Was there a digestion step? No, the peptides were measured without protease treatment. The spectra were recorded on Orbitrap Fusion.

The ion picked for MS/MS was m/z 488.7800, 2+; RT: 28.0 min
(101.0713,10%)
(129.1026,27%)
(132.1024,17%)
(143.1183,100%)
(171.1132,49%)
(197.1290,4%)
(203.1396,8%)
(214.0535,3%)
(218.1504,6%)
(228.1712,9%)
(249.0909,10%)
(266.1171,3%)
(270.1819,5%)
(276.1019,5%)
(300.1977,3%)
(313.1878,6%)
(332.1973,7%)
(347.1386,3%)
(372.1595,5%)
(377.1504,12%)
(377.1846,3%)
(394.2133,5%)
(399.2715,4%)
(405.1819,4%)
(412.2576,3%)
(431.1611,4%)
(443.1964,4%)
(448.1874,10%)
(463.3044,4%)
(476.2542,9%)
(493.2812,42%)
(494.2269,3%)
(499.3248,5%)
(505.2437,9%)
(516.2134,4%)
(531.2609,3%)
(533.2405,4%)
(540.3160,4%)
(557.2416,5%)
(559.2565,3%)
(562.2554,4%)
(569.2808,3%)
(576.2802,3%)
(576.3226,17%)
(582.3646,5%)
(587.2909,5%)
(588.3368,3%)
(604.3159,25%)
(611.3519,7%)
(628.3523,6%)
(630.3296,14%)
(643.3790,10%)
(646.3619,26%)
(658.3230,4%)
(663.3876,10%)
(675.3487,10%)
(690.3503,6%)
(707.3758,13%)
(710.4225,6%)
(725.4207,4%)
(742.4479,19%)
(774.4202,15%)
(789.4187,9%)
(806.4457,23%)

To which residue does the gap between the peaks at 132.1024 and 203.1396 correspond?
With a residue mass of 71.0371, alanine (A) matches the gap of 71.0372.

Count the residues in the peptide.
The peptide has 9 residues.

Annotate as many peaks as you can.
y1 132.10, y2 203.14, y6 707.38, y7 806.45, b2 171.11, b3 270.18, b5 499.32, b6 646.36, b7 774.42, y3-H2O 313.19, y5-NH3 562.26, y6-CH4SO 643.38, y6-NH3 690.35, y7-CH4SO 742.45, y7-NH3 789.42, b6-CH4SO 582.36, b6-H2O 628.35, b7-CH4SO 710.42, a2 143.12, internal VK 228.17, internal TM(ox) 249.09, internal M(ox)Q 276.10, internal M(ox)QA 347.14, internal TM(ox)Q 377.15, internal KTM(ox) 377.18, internal TM(ox)QA 448.19, internal VKTM(ox) 476.25, internal KTM(ox)Q 505.24, immonium Q 101.07

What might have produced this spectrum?
1. AVVKTM(ox)QAL (very high)

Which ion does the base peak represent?
For m/z 143.1183, the assignment is a2: the first 2 residues (AV), charge 1+, minus CO.

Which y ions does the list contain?
y1, y2, y6 and y7.